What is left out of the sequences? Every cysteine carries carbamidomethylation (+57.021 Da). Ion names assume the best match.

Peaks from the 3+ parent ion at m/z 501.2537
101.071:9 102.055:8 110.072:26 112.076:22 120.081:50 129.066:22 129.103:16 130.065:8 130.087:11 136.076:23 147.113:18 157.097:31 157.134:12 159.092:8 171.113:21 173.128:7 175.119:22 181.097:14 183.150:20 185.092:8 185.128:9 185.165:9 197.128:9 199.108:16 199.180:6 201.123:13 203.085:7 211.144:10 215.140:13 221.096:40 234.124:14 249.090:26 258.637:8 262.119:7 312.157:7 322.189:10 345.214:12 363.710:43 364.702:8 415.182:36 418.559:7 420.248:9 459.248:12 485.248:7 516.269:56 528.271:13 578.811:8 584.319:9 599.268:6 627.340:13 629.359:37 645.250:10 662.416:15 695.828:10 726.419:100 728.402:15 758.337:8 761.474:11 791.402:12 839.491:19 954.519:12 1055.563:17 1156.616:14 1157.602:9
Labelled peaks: 175.119: y1 +R, 322.189: y2 +F, 459.248: y3 +H, 516.269: y4 +G, 258.637: y4^2+, 629.359: y5 +L, 726.419: y6 +P, 363.710: y6^2+, 839.491: y7 +L, 420.248: y7^2+, 954.519: y8 +D, 1055.563: y9 +T, 1156.616: y10 +T, 578.811: y10^2+, 627.340: y11^2+ +P, 418.559: y11^3+, 249.090: b2 +M[Oxidation]T, 185.092: b2-CH4SO, 599.268: b6-CH4SO, 645.250: b6-H2O, 758.337: b7-H2O, 221.096: a2, 171.113: LG internal, 181.097: TP-H2O internal, 183.150: LP-CO internal, 199.108: TP internal, 211.144: LP internal, 415.182: PTTD internal, 528.271: PTTDL internal, 110.072: immonium H, 120.081: immonium F
Candidates, best first:
- M[Oxidation]TPTTDLPLGHFR [99%]
Share of listed intensity explained: 64% | Neutral mass: 1500.739 Da

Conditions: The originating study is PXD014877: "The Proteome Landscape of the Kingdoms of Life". Conditions of this sample: organism: Gallus gallus; fraction: high-pH fraction 7. Proteins were digested with trypsin. Recorded with HCD fragmentation (instrument: Q Exactive).